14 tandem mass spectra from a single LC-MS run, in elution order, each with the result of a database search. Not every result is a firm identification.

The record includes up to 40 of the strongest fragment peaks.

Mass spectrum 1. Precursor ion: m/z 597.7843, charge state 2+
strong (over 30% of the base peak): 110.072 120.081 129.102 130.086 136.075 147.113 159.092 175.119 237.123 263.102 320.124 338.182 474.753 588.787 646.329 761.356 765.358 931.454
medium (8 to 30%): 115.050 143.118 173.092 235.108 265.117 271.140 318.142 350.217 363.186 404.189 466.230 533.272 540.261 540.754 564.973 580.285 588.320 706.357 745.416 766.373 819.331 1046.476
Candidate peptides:
  FDGIDK(gg)NDR picked at isotope +1 | 99%
Stretches of unproven order: N7-D8
Peak annotations: 120.081 is immonium F, 761.356 is y(5)+, 175.119 is y(1)+, 931.454 is y(7)+, 646.329 is y(4)+, 263.102 is b(2)+, 320.124 is b(3)+, 466.230 is y(7)++, 1046.476 is y(8)+, 235.108 is a(2)+, 404.189 is y(3)+

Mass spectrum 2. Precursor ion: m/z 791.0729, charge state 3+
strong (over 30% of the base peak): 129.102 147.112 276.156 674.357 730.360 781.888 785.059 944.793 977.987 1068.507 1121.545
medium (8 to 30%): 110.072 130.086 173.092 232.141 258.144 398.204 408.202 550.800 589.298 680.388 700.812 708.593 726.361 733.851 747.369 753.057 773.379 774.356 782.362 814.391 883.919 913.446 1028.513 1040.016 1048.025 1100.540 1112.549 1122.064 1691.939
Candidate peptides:
  KGETPETAVVEEKK(gg)PEVEEK picked at isotope +1 | 45%
  KGETPETAVVEEK(gg)KPEVEEK picked at isotope +1 | 40%
Peak annotations, assuming the first: 129.102 is y(1)-H2O+, 785.059 is precursor-NH3+++, 730.360 is y(6)+, 1121.545 is y(19)++, 147.112 is y(1)+, 977.987 is y(16)++, 276.156 is y(2)+, 1048.025 is b(18)++, 258.144 is y(2)-H2O+, 130.086 is y(1)-NH3+, 398.204 is b(4)-H2O+, 814.391 is b(8)+, 550.800 is y(8)++, 1028.513 is y(17)++, 1112.549 is b(19)++, 913.446 is b(9)+, 173.092 is internal TA

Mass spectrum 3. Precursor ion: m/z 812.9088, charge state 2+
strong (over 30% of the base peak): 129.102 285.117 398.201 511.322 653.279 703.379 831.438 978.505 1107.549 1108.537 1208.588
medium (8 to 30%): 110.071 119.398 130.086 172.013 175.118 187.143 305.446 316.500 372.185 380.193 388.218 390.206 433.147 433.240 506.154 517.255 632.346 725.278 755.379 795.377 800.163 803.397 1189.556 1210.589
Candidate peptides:
  GGSTITEFQAK(gg)SGAR picked at isotope +1 | 99%
Stretches of unproven order: S3-I5, S12-A14
Peak annotations: 1208.588 is y(10)+, 978.505 is y(8)+, 1107.549 is y(9)+, 285.117 is b(4)-H2O+, 831.438 is y(7)+, 703.379 is y(6)+, 398.201 is b(5)-H2O+, 803.397 is precursor-H2O++, 390.206 is y(4)+, 175.118 is y(1)+, 632.346 is y(5)+, 755.379 is y(13)++, 517.255 is b(6)+

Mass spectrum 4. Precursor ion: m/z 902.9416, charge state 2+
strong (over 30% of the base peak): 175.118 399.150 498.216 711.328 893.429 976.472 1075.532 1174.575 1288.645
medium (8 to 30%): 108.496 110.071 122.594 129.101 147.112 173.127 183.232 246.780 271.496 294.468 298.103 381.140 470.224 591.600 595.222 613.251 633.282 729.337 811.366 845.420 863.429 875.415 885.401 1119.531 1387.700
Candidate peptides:
  EGETVNVVTK(gg)DDVER picked at isotope +1 | 99%
Stretches of unproven order: E1-T4, N6-V7, D11-E14
Peak annotations: 1075.532 is y(8)+, 976.472 is y(7)+, 1288.645 is y(10)+, 711.328 is b(7)-H2O+, 893.429 is precursor-H2O++, 399.150 is b(4)-H2O+, 498.216 is b(5)-H2O+, 175.118 is y(1)+, 633.282 is y(5)+, 1387.700 is y(11)+, 875.415 is y(6)+, 729.337 is b(7)+, 613.251 is b(6)-NH3+, 298.103 is b(3)-H2O+

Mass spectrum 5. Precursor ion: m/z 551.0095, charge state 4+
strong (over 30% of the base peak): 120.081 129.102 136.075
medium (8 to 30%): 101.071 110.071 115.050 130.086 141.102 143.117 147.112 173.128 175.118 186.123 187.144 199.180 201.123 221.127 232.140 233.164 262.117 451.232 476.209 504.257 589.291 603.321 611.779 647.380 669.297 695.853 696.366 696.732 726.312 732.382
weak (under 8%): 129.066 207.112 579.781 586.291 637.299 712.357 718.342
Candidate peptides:
  FNK(gg)VFNN(deam)GM(ox)SNHSTITMK | 60%
Peak annotations: 120.081 is immonium F, 129.102 is y(1)-H2O+, 147.112 is y(1)+, 110.071 is immonium H, 611.779 is y(11)++, 669.297 is y(12)++, 504.257 is b(3)+, 130.086 is y(1)-NH3+, 262.117 is b(2)+, 726.312 is y(13)++, 732.382 is b(5)-H2O+, 603.321 is b(4)+, 476.209 is internal VFNN(deam), 579.781 is y(11)-CH4SO++, 586.291 is b(4)-NH3+

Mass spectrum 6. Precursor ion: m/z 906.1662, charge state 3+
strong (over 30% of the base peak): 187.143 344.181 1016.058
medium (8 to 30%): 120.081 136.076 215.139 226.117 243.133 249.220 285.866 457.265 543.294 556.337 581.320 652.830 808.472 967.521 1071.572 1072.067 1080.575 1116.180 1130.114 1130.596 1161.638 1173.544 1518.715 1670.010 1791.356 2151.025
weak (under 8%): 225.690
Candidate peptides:
  TIEIVEPPKPPQPQPQQPPQK(gg)PK picked at isotope +1 | 70%
  TIEIVEPPKPPQPQPQQPPQKPK(gg) picked at isotope +1 | 20%
Peak annotations, assuming the first: 1016.058 is y(17)++, 187.143 is a(2)+, 344.181 is b(3)+, 215.139 is b(2)+, 1072.067 is y(18)-NH3++, 1080.575 is y(18)++, 1130.114 is y(19)++, 457.265 is b(4)+, 808.472 is y(6)+, 581.320 is y(9)++, 1071.572 is y(18)-H2O++, 1161.638 is y(9)+, 556.337 is b(5)+, 226.117 is internal PQ, 967.521 is y(16)++, 243.133 is internal IE

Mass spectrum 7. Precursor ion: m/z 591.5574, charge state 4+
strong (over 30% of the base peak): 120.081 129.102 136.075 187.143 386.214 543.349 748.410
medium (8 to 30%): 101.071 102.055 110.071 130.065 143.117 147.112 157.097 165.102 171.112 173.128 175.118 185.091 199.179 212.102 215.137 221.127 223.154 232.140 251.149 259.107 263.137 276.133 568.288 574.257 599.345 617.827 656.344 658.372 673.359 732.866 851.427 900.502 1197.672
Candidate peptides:
  HILYEK(gg)TEVTDYELKPGGR picked at isotope +1 | 90%
Stretches of unproven order: H1-I2, L3-E5, T7-E8, T10-K15, P16-G17
Peak annotations: 136.075 is immonium Y, 386.214 is y(4)+, 110.071 is immonium H, 568.288 is y(10)++, 617.827 is y(11)++, 732.866 is y(13)++, 223.154 is a(2)+, 656.344 is b(5)+, 251.149 is b(2)+, 175.118 is y(1)+, 102.055 is immonium E, 212.102 is internal PGG, 232.140 is y(2)+

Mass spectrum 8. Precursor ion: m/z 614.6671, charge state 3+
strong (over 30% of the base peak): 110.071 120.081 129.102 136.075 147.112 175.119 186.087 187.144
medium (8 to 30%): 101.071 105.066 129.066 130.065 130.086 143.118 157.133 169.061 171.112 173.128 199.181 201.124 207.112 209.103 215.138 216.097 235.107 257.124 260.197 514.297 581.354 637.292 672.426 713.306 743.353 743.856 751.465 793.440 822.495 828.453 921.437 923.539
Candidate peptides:
  GQAANAANTQK(gg)AIDLLK picked at isotope +1 | 85%
Stretches of unproven order: G1-Q2, A4-K11, A12-D14
Peak annotations: 129.102 is y(1)-H2O+, 187.144 is y(3)++, 186.087 is b(2)+, 147.112 is y(1)+, 101.071 is immonium Q, 260.197 is y(2)+, 169.061 is b(2)-NH3+, 257.124 is b(3)+, 130.086 is y(1)-NH3+, 672.426 is y(6)+, 828.453 is y(15)++

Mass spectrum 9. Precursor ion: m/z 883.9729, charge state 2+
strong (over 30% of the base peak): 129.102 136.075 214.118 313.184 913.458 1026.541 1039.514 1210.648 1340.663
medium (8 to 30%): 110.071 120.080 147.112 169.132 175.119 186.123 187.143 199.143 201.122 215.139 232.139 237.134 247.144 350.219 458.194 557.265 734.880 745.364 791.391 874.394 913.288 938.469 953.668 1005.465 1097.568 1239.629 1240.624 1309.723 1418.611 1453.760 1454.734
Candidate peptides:
  NVVITSLTFETSK(gg)GR picked at isotope +1 | 99%
Stretches of unproven order: N1-V2, S6-L7, E10-K13
Peak annotations: 313.184 is b(3)+, 1039.514 is y(8)+, 214.118 is b(2)+, 1340.663 is y(11)+, 1240.624 is y(10)+ 13C, 186.123 is a(2)+, 1239.629 is y(10)+, 120.080 is immonium F, 175.119 is y(1)+, 1453.760 is y(12)+, 938.469 is y(7)+, 791.391 is y(6)+, 232.139 is y(2)+

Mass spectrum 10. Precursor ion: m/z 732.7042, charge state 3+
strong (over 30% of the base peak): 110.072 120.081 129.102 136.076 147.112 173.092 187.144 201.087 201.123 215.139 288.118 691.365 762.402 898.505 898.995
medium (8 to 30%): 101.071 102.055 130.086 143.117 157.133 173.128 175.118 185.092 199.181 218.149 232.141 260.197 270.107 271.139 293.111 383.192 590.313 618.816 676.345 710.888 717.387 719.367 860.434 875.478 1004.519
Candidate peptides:
  EAADQSLK(gg)AYEIATTAAEAK picked at isotope +1 | 90%
Stretches of unproven order: E1-A2, A3-Y10, T15-E18
Peak annotations: 136.076 is immonium Y, 762.402 is y(8)+, 129.102 is y(1)-H2O+, 691.365 is y(7)+, 201.087 is b(2)+, 173.092 is a(2)+, 147.112 is y(1)+, 201.123 is y(2)-NH3+, 875.478 is y(9)+, 1004.519 is y(10)+, 590.313 is y(6)+, 102.055 is a(1)+, 101.071 is immonium Q, 130.086 is y(1)-NH3+, 218.149 is y(2)+

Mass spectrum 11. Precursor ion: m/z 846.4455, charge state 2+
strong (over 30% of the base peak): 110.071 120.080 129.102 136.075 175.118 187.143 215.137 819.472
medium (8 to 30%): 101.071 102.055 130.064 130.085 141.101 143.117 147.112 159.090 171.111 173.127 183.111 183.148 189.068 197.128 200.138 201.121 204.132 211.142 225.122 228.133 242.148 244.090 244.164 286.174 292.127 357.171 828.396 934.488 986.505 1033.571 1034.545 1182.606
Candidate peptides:
  GMLDQIVDPYLK(gg)GK picked at isotope +1 | 80%
Peak annotations: 136.075 is immonium Y, 129.102 is y(1)-H2O+, 819.472 is y(6)+, 147.112 is y(1)+, 101.071 is immonium Q, 1033.571 is y(8)+, 934.488 is y(7)+, 130.085 is y(1)-NH3+, 204.132 is y(2)+, 189.068 is b(2)+

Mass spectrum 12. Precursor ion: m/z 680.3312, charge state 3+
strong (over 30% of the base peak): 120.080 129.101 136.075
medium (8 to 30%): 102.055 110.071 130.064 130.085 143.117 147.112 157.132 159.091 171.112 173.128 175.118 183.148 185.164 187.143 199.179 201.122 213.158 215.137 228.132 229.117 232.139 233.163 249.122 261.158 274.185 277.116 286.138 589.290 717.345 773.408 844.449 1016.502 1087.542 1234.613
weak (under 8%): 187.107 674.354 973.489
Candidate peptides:
  ADVEN(deam)FFK(gg)EAGEVVDVR | 55%
  ADVENFFK(gg)EAGEVVDVR picked at isotope +1 | 30%
Peak annotations, assuming the first: 120.080 is immonium F, 274.185 is y(2)+, 175.118 is y(1)+, 102.055 is immonium E, 286.138 is b(3)+, 773.408 is y(7)+, 844.449 is y(8)+, 973.489 is y(9)+

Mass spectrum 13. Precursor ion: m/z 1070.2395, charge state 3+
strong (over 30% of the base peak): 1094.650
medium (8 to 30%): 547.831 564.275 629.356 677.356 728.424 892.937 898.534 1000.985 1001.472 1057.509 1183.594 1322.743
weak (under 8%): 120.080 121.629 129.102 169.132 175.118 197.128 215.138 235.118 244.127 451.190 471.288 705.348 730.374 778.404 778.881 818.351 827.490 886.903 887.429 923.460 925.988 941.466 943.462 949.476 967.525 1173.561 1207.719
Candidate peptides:
  TDPHILTYK(gg)PESFELDIPVAVVGTGLGPK picked at isotope +1 | 99%
Stretches of unproven order: T1-H4, P10-E11, S12-E14, P18-V19, G23-T24, G25-K29
Peak annotations: 1094.650 is y(12)+, 547.831 is y(12)++, 1000.985 is b(16)++, 898.534 is y(10)+, 1057.509 is b(17)++, 564.275 is b(5)+, 629.356 is y(7)+, 1322.743 is y(14)+, 728.424 is y(8)+, 1183.594 is b(9)+, 677.356 is b(6)+, 827.490 is y(9)+, 120.080 is immonium F, 451.190 is b(4)+, 129.102 is y(1)-H2O+, 235.118 is internal PH, 923.460 is b(8)-H2O+, 943.462 is b(15)++, 1207.719 is y(13)+, 778.404 is b(7)+, 941.466 is b(8)+, 215.138 is internal LT, 471.288 is y(5)+, 169.132 is internal PV-CO, 705.348 is b(11)++, 197.128 is internal PV, 886.903 is b(14)++

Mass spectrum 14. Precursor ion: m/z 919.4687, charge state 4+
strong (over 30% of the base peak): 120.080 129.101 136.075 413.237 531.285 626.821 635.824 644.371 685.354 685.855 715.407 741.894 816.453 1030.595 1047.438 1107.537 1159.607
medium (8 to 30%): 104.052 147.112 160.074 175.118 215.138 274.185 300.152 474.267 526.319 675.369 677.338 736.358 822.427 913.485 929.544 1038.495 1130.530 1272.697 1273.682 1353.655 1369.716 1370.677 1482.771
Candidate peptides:
  VKPETESMIDLLMGIYK(gg)EQPFASEFTVDNVK picked at isotope +2 | 50%
  VK(gg)PETESMIDLLMGIYKEQPFASEFTVDNVK picked at isotope +2 | 5%
Peak annotations, assuming the first: 120.080 is immonium F, 129.101 is y(1)-H2O+, 136.075 is immonium Y, 1038.495 is y(9)+, 1353.655 is y(12)+, 822.427 is y(7)+, 1130.530 is b(10)+, 147.112 is y(1)+, 677.338 is y(12)++, 675.369 is y(6)+, 104.052 is immonium M

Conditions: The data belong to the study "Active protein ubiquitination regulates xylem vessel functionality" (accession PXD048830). Source organism: Arabidopsis thaliana. Experimental condition: material: seedling; treatment: dexamethasone (DEX); dose: 10 uM; time: 6 h; medium: Murashige and Skoog medium; extract: ubiquitin remnant (K-ε-GG) peptide immunoprecipitation. Digested with trypsin. Tandem mass spectra were obtained on Q Exactive Plus by means of HCD fragmentation.